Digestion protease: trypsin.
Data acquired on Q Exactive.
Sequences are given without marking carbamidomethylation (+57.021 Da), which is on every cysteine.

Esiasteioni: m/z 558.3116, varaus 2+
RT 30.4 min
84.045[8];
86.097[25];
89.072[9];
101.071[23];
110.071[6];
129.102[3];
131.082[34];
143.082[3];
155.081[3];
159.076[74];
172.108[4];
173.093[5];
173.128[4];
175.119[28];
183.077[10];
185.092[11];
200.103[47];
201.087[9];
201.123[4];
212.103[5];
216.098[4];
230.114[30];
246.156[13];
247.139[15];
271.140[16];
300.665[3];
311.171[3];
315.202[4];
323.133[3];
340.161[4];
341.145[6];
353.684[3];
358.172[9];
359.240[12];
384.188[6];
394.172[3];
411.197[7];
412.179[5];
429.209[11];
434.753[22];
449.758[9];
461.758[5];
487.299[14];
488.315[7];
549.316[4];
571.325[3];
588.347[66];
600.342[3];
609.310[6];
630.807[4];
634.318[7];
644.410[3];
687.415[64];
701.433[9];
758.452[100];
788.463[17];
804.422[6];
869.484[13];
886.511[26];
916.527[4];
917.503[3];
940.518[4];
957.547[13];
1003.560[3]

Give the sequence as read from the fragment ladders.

The precursor sits at m/z 558.3116 with charge 2+, so the neutral mass is 1114.609 Da.

y-ion ladder, read starting at the C-terminus, from H2O plus a proton (19.018):
y1 175.119: +156.101 = R
y2 246.156: +71.037 = A
y3 359.240: +113.084 = L/I
y4 487.299: +128.059 = Q
y5 588.347: +101.048 = T
y6 687.415: +99.068 = V
y7 758.452: +71.037 = A
y8 886.511: +128.059 = Q
y9 957.547: +71.036 = A
Beyond the last y ion, up to the whole peptide (MH+): 158.07 = a gap consistent with A + S, or G + T

The b series goes from the N-terminus, and its starting value is a proton (1.007):
b2 159.076: +158.069 = a gap consistent with A + S, or G + T
b3 230.114: +71.038 = A
b4 358.172: +128.058 = Q
b5 429.209: +71.037 = A

That gives {158.069}AQAVTQLAR; these steps do not settle the rest. L = Leu or Ile.

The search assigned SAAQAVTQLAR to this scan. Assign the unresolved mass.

158.069: SA, 158.069 by calculation
The peptide's calculated mass is 1114.609 Da.

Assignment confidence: 0.99
Fragment annotation:
mz,ion
175.119,y1
246.156,y2
359.240,y3
487.299,y4
588.347,y5
687.415,y6
758.452,y7
886.511,y8
957.547,y9
159.076,b2
230.114,b3
358.172,b4
429.209,b5
571.325,y5-NH3
869.484,y8-NH3
434.753,y8-H2O++
940.518,y9-NH3
212.103,b3-H2O
340.161,b4-H2O
341.145,b4-NH3
411.197,b5-H2O
412.179,b5-NH3
131.082,a2
143.082,internal-AA
172.108,internal-AQ-CO
173.128,internal-VT-CO
200.103,internal-AQ
201.123,internal-VT
271.140,internal-AAQ
84.045,imm. Q-NH3
86.097,imm. L/I
101.071,imm. Q